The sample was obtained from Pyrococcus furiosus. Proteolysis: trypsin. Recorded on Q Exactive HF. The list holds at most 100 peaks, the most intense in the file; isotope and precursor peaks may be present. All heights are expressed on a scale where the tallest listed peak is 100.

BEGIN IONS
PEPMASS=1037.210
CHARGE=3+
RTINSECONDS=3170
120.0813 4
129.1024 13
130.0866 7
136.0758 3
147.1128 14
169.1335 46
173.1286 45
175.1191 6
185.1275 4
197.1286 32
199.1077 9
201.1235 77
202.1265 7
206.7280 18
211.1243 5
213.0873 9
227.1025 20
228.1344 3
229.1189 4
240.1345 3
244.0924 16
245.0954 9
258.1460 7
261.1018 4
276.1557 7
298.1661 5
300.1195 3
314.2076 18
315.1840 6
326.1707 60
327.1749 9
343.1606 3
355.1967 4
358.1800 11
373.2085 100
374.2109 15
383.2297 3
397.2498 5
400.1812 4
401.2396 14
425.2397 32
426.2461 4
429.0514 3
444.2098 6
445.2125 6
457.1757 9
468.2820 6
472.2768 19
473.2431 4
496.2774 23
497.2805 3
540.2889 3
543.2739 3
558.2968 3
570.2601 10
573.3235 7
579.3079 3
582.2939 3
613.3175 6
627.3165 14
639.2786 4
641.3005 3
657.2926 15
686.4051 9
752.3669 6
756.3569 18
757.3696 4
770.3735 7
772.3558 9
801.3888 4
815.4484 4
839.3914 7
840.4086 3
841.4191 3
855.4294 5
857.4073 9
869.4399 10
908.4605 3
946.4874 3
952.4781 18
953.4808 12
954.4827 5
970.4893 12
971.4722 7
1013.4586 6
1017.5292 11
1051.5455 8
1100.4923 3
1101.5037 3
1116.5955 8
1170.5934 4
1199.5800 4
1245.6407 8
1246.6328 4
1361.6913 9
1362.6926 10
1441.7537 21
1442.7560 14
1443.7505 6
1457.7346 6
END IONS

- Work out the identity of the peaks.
  373.2085 y3 | 201.1235 b2 | 326.1707 int PVE | 169.1335 int VP-28 | 173.1286 a2 | 425.2397 int VPVE | 197.1286 int VP | 496.2774 int PVEVA | 1441.7537 y13 | 227.1025 int PE | 472.2768 y4 | 314.2076 b3 | 952.4781 b9-18 | 244.0924 int NE | 657.2926 int PDPM[Oxidation]IS | 374.2109 y3 isotope | 401.2396 b4 | 1442.7560 y13 isotope | 627.3165 int PVEVAM | 147.1128 y1 | 129.1024 y1-18 | 970.4893 b9 | 953.4808 b9-18 isotope | 1017.5292 y9 | 358.1800 int PM[Oxidation]I | 570.2601 int PDPM[Oxidation]I | 199.1077 int PE-28 | 857.4073 b8 | 245.0954 int PM[Oxidation] | 213.0873 int PD | 457.1757 int PDPM[Oxidation] | 686.4051 y6 | 327.1749 int PVE isotope | 1245.6407 y11 | 1116.5955 y10 | 202.1265 b2 isotope | 130.0866 y1-17 | 276.1557 y2 | 573.3235 y5 | 839.3914 b8-18 | 258.1460 y2-18 | 445.2125 int PM[Oxidation]IS | 613.3175 b6 | 1443.7505 y13 2nd isotope | 444.2098 int SINE | 954.4827 b9-18 2nd isotope | 400.1812 int NEVG | 355.1967 y3-18 | 815.4484 y7 | 229.1189 int EV | 426.2461 int VPVE isotope | 497.2805 int PVEVA isotope | 946.4874 y8 | 300.1195 int SPD | 343.1606 int NEV | 558.2968 int PM[Oxidation]ISI | 228.1344 int IN | 383.2297 b4-18

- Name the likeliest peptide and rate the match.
  1. TVISPDPM[Oxidation]ISINEVGVPVEVAMELTVPEK	99%